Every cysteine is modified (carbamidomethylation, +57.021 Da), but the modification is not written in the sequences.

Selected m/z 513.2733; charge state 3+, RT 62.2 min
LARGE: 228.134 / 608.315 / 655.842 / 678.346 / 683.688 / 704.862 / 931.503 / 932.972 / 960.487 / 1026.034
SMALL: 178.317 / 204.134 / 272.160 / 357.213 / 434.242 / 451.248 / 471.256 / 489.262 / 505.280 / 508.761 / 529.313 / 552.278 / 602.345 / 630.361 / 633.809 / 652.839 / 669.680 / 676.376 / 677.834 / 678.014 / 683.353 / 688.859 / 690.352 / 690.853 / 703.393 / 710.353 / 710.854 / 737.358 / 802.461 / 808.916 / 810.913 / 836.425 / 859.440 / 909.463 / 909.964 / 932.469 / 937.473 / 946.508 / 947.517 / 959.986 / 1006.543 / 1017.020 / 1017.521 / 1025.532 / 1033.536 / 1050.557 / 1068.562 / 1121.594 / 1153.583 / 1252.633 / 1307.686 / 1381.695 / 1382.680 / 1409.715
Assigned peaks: y2 (204.134), b2 (228.134), y4 (434.242), c4 (471.256), z5 (489.262), y5 (505.280), z6 (602.345), c5 (608.315), y12^2 (655.842), z7 (703.393), c13^2 (704.862), c6 (737.358), z8 (802.461), c7 (836.425), z9 (931.503), c8 (937.473), y9 (947.517), b9 (1033.536), c9 (1050.557), z10 (1068.562), c10 (1121.594), c11 (1252.633), z13+H (1409.715)
Putative IDs:
1. LNPEHEVTIAMVGK	high, 99%
Monoisotopic mass: 1536.7970 Da
Mass error: +0.7 ppm
Explained intensity: 44%
Bond coverage: 11 of 13
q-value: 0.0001
Precursor neutral mass: 1536.798 Da
Order not shown by the fragments: L1-N2, P3-E4

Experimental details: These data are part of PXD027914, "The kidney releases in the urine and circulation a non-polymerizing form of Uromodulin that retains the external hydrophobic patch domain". The study asks whether a non-polymerizing form of uromodulin that keeps the external hydrophobic patch (THP+EHP) exists in urine and serum. Uromodulin was immunoprecipitated from human urine (after removing polymerizing THP) or from serum and digested with trypsin or chymotrypsin to map its C terminus by LC-MS/MS with different fragmentation modes. Sample conditions: organism: Homo sapiens; method: Orbitrap Fusion Lumos, trypsin digest, EThcD. The protease here was trypsin. Fragmentation by EThcD.